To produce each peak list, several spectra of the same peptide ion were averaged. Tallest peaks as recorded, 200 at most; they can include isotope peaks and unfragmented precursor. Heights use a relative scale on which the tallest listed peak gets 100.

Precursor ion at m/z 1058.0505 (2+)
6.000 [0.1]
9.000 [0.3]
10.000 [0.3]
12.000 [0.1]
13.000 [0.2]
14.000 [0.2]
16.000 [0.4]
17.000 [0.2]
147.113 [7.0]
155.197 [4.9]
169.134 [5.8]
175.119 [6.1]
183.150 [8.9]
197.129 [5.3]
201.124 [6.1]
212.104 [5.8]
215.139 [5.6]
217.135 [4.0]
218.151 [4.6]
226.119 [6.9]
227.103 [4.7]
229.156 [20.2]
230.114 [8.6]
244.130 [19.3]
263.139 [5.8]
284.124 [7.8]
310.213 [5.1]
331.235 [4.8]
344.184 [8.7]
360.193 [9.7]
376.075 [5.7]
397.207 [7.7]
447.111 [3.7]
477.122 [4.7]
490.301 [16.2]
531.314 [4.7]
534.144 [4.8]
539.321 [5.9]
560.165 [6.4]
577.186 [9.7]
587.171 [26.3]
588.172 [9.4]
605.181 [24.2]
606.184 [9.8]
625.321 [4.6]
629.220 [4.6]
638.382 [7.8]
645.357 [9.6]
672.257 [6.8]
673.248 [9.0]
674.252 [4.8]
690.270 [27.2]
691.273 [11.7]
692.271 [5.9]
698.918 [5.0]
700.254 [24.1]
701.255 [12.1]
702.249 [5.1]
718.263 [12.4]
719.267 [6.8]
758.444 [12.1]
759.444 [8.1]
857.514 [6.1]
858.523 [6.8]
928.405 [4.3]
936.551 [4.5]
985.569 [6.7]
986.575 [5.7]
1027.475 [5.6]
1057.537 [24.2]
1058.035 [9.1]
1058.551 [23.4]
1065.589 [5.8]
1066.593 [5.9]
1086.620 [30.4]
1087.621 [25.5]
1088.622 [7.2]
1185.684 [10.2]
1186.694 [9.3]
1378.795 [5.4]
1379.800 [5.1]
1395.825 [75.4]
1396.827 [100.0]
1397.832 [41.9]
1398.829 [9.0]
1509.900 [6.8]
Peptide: AGTGCGGCIPLVTQVLNAELAK
Match confidence: almost certain
Modifications: none | Elemental formula: C90H155N25O29S2 | Theoretical neutral mass: 2114.0864 Da | Matched intensity: 47% | Cleavages seen: 12 of 21 | Organism: Escherichia coli
Peak identities: 147.113 y1+ +K, 218.151 y2+ +A, 331.235 y3+ +L, 531.314 y5+ +AE, 645.357 y6+ +N, 758.444 y7+ +L, 857.514 y8+ +V, 985.569 y9+ +Q, 1086.620 y10+ +T, 1185.684 y11+ +V, 1395.825 y13+ +PL, 230.114 b3+ +AGT, 201.124 y2-NH3+, 1378.795 y13-NH3+, 212.104 b3-H2O+, 310.213 int(PLV), 539.321 int(PLVTQ), 638.382 int(PLVTQV), 759.444 y7+ 13C, 986.575 y9+ 13C, 1087.621 y10+ 13C, 1088.622 y10+ 13C2, 1186.694 y11+ 13C, 1379.800 y13-NH3+ 13C, 1396.827 y13+ 13C, 1397.832 y13+ 13C2, 1398.829 y13+ 13C3

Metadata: The analysed material came from Escherichia coli. The method of fragmentation was HCD.